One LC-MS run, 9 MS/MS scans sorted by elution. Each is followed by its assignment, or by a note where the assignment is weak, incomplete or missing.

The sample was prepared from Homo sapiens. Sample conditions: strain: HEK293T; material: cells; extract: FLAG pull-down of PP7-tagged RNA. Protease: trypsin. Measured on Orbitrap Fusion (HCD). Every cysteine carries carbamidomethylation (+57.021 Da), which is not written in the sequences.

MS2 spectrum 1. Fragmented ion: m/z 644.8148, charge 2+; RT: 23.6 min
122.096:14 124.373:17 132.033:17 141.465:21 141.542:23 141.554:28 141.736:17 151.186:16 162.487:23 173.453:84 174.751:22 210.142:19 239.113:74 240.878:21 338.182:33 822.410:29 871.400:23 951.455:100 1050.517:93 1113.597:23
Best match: THVEK[+8.0142]EDGEAR[+10.0083]
Probability: 60%
Peak labels:
239.113,b2
338.182,b3
822.410,y7
951.455,y8
1050.517,y9

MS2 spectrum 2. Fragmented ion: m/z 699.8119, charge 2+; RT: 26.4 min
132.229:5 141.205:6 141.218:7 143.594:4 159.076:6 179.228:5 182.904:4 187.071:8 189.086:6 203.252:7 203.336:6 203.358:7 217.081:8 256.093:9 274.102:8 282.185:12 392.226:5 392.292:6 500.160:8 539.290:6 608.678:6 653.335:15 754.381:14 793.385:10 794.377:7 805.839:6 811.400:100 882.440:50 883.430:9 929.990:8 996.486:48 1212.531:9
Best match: GESENAGTNQETR[+6.0201]
Probability: 99%
Peak labels:
159.076,a2
187.071,b2
189.086,internal-ES-CO
217.081,internal-ES
256.093,b3-H2O
274.102,b3
282.185,y2
500.160,b5-NH3
539.290,y4
653.335,y5
754.381,y6
793.385,y7-H2O
794.377,y7-NH3
811.400,y7
882.440,y8
996.486,y9
1212.531,y11

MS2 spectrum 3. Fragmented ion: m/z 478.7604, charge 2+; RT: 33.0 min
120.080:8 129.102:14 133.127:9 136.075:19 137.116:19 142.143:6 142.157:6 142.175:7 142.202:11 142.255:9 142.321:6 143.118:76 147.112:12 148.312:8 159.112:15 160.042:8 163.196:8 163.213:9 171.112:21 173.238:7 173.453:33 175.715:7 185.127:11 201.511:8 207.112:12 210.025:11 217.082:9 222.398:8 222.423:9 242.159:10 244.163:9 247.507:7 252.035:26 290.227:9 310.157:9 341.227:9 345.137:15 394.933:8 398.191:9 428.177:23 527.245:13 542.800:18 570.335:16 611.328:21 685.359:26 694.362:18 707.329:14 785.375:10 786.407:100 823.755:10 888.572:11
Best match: AVTDQTVSK[+8.0142]
Probability: 99%
Peak labels:
137.116,y1-H2O
143.118,a2
171.112,b2
242.159,y2
244.163,a3
341.227,y3
345.137,internal-TDQ
570.335,y5
685.359,y6
786.407,y7

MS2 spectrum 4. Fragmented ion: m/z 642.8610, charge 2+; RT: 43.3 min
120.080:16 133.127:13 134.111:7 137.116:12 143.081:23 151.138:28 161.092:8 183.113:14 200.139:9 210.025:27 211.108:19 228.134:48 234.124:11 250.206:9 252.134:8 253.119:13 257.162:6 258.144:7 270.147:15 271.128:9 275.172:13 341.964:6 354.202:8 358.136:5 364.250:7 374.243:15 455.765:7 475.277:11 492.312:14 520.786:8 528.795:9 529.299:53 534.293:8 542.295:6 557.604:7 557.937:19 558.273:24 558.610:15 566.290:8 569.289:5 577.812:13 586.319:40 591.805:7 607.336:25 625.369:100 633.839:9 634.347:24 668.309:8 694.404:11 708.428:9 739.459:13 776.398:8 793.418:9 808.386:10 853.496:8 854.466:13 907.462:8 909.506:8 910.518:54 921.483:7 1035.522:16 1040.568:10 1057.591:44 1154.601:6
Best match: LNFGNK[+4.0251]DQNVK[+4.0251]
Probability: 99%
Peak labels:
120.080,Imm-F
133.127,y1-H2O
134.111,y1-NH3
151.138,y1
200.139,a2
211.108,b2-NH3
228.134,b2
250.206,y2
358.136,internal-DQN
364.250,y3
455.765,y8^2+
475.277,y4-NH3
492.312,y4
520.786,y9-NH3^2+
529.299,y9^2+
577.812,y10-NH3^2+
586.319,y10^2+
607.336,y5
634.347,parent-NH3^2+
739.459,y6
776.398,b7-NH3
793.418,b7
853.496,y7
910.518,y8
921.483,b8
1035.522,b9
1040.568,y9-NH3
1057.591,y9
1154.601,y10-NH3

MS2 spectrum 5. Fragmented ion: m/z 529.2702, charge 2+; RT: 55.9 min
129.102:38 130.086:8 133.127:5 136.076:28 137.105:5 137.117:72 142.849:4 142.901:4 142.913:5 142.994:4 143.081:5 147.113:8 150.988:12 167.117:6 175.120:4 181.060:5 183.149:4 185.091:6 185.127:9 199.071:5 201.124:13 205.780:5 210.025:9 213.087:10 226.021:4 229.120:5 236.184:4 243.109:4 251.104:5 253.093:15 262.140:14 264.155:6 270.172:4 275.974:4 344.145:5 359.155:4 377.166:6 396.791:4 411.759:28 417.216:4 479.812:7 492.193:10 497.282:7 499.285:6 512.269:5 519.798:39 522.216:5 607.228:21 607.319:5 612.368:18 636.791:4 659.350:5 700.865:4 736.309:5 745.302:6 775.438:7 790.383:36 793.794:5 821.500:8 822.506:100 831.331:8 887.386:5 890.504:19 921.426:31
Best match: K[+8.0142]MMEIMTR[+10.0083]
Probability: 80%
Peak labels:
167.117,y1-H2O
185.127,y1
417.216,y3
659.350,y5
790.383,y6
921.426,y7

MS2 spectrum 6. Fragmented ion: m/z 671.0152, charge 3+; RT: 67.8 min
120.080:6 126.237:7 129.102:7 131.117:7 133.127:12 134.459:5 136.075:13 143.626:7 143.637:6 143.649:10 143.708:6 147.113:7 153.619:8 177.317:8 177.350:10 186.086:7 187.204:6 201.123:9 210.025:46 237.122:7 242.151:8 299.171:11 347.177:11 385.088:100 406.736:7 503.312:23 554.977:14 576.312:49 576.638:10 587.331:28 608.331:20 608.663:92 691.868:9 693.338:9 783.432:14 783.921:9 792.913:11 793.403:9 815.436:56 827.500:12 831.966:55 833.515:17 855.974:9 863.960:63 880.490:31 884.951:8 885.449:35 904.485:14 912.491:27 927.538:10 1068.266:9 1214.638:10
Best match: LQGQLEQGDDTAAER[+6.0201]LEK[+4.0251]
Probability: 40%
Peak labels:
133.127,y1-H2O
242.151,b2
299.171,b3
792.913,y14^2+
885.449,y16^2+
927.538,y8
1214.638,y11

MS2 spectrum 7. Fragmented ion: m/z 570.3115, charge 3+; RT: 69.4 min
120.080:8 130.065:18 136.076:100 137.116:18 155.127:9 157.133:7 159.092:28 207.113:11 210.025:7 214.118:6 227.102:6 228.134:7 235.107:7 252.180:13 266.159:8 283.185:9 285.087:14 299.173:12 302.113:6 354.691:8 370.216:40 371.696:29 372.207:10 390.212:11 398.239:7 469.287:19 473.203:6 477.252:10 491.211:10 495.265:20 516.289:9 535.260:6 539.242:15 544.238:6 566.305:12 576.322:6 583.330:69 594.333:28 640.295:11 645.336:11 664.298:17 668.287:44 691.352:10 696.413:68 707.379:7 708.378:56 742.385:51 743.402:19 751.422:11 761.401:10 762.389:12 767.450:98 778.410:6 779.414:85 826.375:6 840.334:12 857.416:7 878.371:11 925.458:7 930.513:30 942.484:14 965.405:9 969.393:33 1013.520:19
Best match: K[+8.0142]VDGSVNAYAINVSQK[+8.0142]
Probability: 99%
Peak labels:
136.076,Imm-Y
137.116,y1-H2O
155.127,y1
207.113,internal-AY-CO
214.118,internal-VN
228.134,internal-IN
235.107,internal-AY
266.159,y2-NH3
283.185,y2
299.173,internal-AIN
354.691,b7^2+
370.216,y3
390.212,b8^2+
398.239,internal-AINV
469.287,y4
477.252,b5-H2O
495.265,b5
566.305,y5-NH3
576.322,b6-H2O
583.330,y5
594.333,b6
691.352,b7-NH3
696.413,y6
708.378,b7
751.422,a8
761.401,b8-H2O
762.389,b8-NH3
767.450,y7
779.414,b8
925.458,b9-NH3
930.513,y8
942.484,b9
1013.520,b10

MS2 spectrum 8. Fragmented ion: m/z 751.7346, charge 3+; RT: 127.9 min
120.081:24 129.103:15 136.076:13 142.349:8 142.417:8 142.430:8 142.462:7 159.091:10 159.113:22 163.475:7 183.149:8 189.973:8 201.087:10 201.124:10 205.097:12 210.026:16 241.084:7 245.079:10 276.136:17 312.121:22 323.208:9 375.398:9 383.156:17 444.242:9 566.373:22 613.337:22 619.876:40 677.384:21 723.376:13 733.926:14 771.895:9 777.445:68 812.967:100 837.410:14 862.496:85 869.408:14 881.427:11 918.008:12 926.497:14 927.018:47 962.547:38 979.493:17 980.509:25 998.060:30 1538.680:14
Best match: EEAAEVASLDVANIISGSGR[+6.0201]PR[+6.0201]
Probability: 90%
Peak labels:
201.087,internal-EA
201.124,internal-SL
241.084,b2-H2O
312.121,b3-H2O
383.156,b4-H2O
619.876,y12^2+
677.384,y13^2+
733.926,y14^2+
777.445,y15^2+
812.967,y16^2+
862.496,y17^2+
918.008,y18-H2O^2+
927.018,y18^2+
962.547,y19^2+
979.493,b20-H2O^2+
998.060,y20^2+

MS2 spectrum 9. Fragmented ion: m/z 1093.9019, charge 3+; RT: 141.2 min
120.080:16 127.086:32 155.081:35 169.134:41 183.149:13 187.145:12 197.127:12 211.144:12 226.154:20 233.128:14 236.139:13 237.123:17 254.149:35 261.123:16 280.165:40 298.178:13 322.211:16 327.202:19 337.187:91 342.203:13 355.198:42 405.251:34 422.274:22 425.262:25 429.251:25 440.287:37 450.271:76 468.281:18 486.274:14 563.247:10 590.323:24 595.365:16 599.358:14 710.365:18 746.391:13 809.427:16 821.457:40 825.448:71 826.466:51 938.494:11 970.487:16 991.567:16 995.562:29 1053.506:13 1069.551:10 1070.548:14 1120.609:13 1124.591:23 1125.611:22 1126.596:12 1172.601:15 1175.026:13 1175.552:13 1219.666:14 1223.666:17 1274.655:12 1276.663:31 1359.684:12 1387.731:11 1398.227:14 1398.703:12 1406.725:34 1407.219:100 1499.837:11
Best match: GPVTIPYPLFQSHVEDLYVEGLPEGIPFR[+10.0083]
Probability: 90%
Peak labels:
120.080,Imm-F
127.086,a2
155.081,b2
169.134,internal-PV-CO
183.149,internal-IP-CO
197.127,internal-PV
211.144,internal-IP
226.154,a3
233.128,internal-PY-CO
236.139,b3-H2O
254.149,b3
261.123,internal-PY
280.165,internal-PVT-H2O
298.178,internal-PVT
327.202,a4
337.187,b4-H2O
355.198,b4
429.251,y3
440.287,a5
450.271,b5-H2O
468.281,b5
486.274,internal-PLFQ
599.358,y5
710.365,b13-H2O^2+
746.391,internal-PYPLFQ
825.448,b8
938.494,b17-H2O^2+
995.562,y9
1069.551,b19-H2O^2+
1124.591,y10
1223.666,y11
1276.663,b23^2+
1398.227,y24-NH3^2+
1406.725,y24^2+
1407.219,y24^2+ isotope
1499.837,y13